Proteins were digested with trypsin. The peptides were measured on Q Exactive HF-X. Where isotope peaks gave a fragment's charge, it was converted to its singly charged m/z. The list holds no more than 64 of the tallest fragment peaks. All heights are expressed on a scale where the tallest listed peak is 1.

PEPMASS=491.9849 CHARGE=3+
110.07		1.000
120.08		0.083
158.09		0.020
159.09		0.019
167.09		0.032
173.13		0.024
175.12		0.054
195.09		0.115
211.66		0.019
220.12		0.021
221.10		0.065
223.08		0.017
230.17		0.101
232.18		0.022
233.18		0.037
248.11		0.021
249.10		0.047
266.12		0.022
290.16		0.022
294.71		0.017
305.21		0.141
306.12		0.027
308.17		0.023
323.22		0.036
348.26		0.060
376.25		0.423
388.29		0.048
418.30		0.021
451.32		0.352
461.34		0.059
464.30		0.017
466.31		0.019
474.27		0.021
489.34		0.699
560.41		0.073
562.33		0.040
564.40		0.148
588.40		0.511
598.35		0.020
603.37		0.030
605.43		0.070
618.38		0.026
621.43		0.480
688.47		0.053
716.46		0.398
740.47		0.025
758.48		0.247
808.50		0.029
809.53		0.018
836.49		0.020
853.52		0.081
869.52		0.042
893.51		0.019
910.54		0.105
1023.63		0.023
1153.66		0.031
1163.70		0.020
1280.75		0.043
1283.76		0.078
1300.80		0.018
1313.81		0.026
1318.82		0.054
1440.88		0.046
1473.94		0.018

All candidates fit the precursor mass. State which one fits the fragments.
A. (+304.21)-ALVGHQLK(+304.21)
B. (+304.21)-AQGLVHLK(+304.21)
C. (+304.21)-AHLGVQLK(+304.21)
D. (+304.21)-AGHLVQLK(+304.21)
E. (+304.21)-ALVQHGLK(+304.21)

E, which is (+304.21)-ALVQHGLK(+304.21).

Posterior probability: 0.99
Peak annotations:
110.07,H immonium
489.34,b2
588.40,b3
621.43,y3
376.25,b1
716.46,b4
451.32,y1
758.48,y4
564.40,y2
305.21,intact tag
195.09,HG internal
910.54,b6
853.52,b5
560.41,a3
348.26,a1
461.34,a2
688.47,a4
869.52,y5-NH3
167.09,HG-CO internal
740.47,y4-H2O
1023.63,b7
308.17,HGL internal
266.12,QH internal
836.49,b5-NH3
893.51,b6-NH3
1473.94,p